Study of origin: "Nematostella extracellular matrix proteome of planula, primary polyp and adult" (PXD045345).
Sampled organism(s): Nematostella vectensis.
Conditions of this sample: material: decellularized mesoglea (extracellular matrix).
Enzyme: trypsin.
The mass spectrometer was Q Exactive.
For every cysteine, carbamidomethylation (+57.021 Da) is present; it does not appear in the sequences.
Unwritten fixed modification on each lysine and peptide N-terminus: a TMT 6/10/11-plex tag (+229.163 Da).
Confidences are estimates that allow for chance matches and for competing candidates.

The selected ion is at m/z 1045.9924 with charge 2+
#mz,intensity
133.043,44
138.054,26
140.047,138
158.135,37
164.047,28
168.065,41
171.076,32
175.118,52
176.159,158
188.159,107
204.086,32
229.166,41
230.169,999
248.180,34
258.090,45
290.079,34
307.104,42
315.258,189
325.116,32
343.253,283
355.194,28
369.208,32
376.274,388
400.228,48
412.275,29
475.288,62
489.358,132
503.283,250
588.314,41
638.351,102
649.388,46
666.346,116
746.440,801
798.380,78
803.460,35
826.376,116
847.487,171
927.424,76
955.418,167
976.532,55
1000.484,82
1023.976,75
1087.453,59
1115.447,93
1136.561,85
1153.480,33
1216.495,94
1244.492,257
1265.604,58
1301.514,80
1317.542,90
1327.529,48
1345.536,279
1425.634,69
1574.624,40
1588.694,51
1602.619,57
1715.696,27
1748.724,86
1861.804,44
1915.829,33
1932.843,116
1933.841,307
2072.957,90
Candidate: LCYCECETPCLK 99%
Modified residues: only the fixed ones; Elemental formula: C82[13C]8H145N19[15N]2O27S4; Error: -0.4 ppm; Share of listed intensity explained: 75%; Backbone bonds with an ion: 11 of 11; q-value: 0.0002; Protein match: Uncharacterized protein (NEMVEDRAFT_v1g241536, A7RYC8); Location: 299-310; Protein's organism: Nematostella vectensis; Measured neutral mass: 2089.970 Da; Stretches of unproven order: none
Peak identities: 376.274: y1 +K; 489.358: y2 +L; 649.388: y3 +C; 746.440: y4 +P; 847.487: y5 +T; 976.532: y6 +E; 1136.561: y7 +C; 1265.604: y8 +E; 1425.634: y9 +C; 1588.694: y10 +Y; 1748.724: y11 +C; 343.253: b1 +L; 503.283: b2 +C; 666.346: b3 +Y; 826.376: b4 +C; 955.418: b5 +E; 1115.447: b6 +C; 1244.492: b7 +E; 1345.536: b8 +T; 1602.619: b10 +PC; 1715.696: b11 +L; 1327.529: b8-H2O; 315.258: a1; 475.288: a2; 638.351: a3; 798.380: a4; 927.424: a5; 1087.453: a6; 1216.495: a7; 1317.542: a8; 1574.624: a10; 258.090: internal-PC; 290.079: internal-CE; 133.043: C(cam) immonium; 230.169: tag ion